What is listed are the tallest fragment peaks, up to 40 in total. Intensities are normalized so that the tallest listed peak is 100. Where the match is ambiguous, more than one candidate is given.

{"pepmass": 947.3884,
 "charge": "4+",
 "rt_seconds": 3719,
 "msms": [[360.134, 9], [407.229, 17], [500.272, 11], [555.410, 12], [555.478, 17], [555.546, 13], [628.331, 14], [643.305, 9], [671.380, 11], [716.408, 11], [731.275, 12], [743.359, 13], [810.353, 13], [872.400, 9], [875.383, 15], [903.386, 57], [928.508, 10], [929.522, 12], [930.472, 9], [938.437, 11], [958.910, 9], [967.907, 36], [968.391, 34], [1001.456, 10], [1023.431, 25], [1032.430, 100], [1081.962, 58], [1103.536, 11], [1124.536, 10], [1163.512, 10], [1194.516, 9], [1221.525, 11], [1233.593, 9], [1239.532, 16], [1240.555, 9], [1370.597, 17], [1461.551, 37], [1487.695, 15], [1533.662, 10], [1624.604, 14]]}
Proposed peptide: KEEIQDEEDDDDYVEEGEEEEEEEEGGLRGEK (probable, 90%)
Chemical formula: C152H228N38O75
Theoretical neutral mass: 3785.5195 Da
Precursor error: +1.3 ppm
Bond coverage: 13 of 31
Organism: Homo sapiens
Neutral mass: 3785.524 Da
Interpreted peaks:
* 716.408 = y7
* 1103.536 = y10
* 810.353 = y14++
* 903.386 = y16++
* 967.907 = y17++
* 1032.430 = y18++
* 1081.962 = y19++
* 1163.512 = y20++
* 500.272 = b4
* 628.331 = b5
* 743.359 = b6
* 872.400 = b7
* 1001.456 = b8
* 1461.551 = b12
* 731.275 = b12++
* 1624.604 = b13
* 958.910 = y17-H2O++
* 1023.431 = y18-H2O++

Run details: The specimen is from Homo sapiens. Experimental condition: strain: NB4; material: cells; medium: RPMI-1640; method: label-free nanoLC-MS/MS, Q Exactive, Top10 HCD. Acquired with HCD fragmentation.